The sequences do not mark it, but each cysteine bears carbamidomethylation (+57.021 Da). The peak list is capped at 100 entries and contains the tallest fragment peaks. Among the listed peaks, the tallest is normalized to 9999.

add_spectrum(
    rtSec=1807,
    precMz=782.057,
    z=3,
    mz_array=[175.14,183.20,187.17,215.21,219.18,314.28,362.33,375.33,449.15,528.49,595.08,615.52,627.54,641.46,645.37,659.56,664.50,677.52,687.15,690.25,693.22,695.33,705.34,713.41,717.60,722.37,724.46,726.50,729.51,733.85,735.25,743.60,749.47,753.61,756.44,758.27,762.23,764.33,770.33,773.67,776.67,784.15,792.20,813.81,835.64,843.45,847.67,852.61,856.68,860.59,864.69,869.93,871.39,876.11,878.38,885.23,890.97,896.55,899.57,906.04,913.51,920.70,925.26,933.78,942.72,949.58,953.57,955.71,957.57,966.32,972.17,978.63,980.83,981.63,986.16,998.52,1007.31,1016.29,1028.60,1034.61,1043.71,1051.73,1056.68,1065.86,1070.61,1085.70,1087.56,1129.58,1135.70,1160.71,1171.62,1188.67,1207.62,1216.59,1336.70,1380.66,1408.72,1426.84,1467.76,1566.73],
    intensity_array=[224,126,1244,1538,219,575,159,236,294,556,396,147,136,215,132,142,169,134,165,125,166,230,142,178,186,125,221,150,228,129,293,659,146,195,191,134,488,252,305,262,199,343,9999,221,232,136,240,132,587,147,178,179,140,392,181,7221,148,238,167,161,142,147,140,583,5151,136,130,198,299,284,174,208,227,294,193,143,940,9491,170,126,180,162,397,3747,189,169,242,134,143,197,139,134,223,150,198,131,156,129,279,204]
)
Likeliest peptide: TLVFDGEPPAEYERVHETVR - 0.99
PTMs: none; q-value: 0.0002; Observed mass: 2343.149 Da; Residues whose order the peaks leave open: T1-L2, P9-E11, Y12-E13, R14-V15, H16-E17, T18-V19
Assigned peaks:
* 175.14 = y(1)
* 187.17 = a(2)
* 215.21 = b(2)
* 314.28 = b(3)
* 375.33 = y(3)
* 528.49 = y(13)³⁺
* 595.08 = y(9)²⁺
* 641.46 = y(5)
* 743.60 = y(12)²⁺
* 762.23 = b(7)
* 792.20 = y(13)²⁺
* 847.67 = y(14)-H2O²⁺
* 856.68 = y(14)²⁺
* 876.11 = y(15)-H2O²⁺
* 885.23 = y(15)²⁺
* 896.55 = y(7)
* 942.72 = y(16)²⁺
* 1007.31 = y(17)-H2O²⁺
* 1016.29 = y(17)²⁺
* 1056.68 = y(18)-H2O²⁺
* 1065.86 = y(18)²⁺
* 1467.76 = y(12)-H2O

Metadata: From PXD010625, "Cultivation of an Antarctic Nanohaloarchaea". The digesting enzyme was trypsin. MS used: Orbitrap Fusion Lumos. Low-resolution MS/MS; allow 0.5 m/z on fragment masses.